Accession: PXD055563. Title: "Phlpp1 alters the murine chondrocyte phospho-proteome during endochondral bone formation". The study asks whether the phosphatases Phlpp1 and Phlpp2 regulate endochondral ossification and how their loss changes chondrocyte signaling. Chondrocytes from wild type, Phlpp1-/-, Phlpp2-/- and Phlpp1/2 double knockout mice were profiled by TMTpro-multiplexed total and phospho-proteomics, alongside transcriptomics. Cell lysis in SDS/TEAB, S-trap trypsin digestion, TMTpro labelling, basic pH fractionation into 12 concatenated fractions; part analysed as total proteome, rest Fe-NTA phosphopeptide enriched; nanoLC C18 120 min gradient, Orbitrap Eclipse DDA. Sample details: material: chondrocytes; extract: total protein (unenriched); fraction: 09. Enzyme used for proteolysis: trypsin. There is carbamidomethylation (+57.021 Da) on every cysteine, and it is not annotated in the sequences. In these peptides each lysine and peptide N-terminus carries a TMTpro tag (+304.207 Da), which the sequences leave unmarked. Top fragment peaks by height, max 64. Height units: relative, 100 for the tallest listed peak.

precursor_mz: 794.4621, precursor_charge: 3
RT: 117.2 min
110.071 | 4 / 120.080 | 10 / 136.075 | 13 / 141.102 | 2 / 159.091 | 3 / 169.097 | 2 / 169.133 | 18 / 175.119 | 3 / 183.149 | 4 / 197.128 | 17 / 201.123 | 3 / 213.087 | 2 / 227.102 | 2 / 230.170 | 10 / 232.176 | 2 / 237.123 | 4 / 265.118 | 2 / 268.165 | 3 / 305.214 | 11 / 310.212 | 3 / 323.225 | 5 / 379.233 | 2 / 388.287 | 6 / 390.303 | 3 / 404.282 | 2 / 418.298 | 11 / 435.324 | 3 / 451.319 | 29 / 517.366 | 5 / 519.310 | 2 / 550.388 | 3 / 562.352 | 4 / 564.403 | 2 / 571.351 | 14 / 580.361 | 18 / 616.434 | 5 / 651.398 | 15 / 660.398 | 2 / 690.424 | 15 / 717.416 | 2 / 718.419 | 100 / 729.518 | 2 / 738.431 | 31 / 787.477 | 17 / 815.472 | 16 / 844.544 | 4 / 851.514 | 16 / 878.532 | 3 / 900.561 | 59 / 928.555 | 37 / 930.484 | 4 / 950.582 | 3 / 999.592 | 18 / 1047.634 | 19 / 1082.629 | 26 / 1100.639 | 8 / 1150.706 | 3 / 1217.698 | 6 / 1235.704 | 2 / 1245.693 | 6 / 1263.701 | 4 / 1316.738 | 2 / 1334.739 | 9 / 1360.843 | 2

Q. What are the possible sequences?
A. IH[Oxidation]FPLATYAPVISAEK
Certainty: 90%

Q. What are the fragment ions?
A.
  110.07 imm. H
  120.08 imm. F
  136.08 imm. Y
  141.10 AP-CO internal
  169.10 AP internal
  169.13 PV-CO internal
  197.13 PV internal
  201.12 IS internal
  237.12 TY-CO internal
  265.12 TY internal
  268.17 APV internal
  305.21 cleaved tag
  310.21 PVI internal
  390.30 a1
  418.30 b1
  451.32 y1
  562.35 y2-H2O
  571.35 b2
  580.36 y2
  651.40 y3
  690.42 a3
  718.42 b3
  738.43 y4
  787.48 a4
  815.47 b4
  851.51 y5
  900.56 a5
  928.56 b5
  950.58 y6
  999.59 b6
  1047.63 y7
  1082.63 b7-H2O
  1100.64 b7
  1235.70 a8
  1245.69 b8-H2O
  1263.70 b8
  1316.74 b9-H2O
  1334.74 b9

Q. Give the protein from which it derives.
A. Tubulin alpha-1A chain (Tuba1a, P68369), residues 265 to 280 (shared; other genes: 6).

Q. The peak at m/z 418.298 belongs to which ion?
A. m/z: 418.298 | Ion: b1 | Description: the first residue (I), charge 1+

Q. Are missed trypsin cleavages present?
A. No.

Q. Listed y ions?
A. y1, y2, y3, y4, y5, y6 and y7.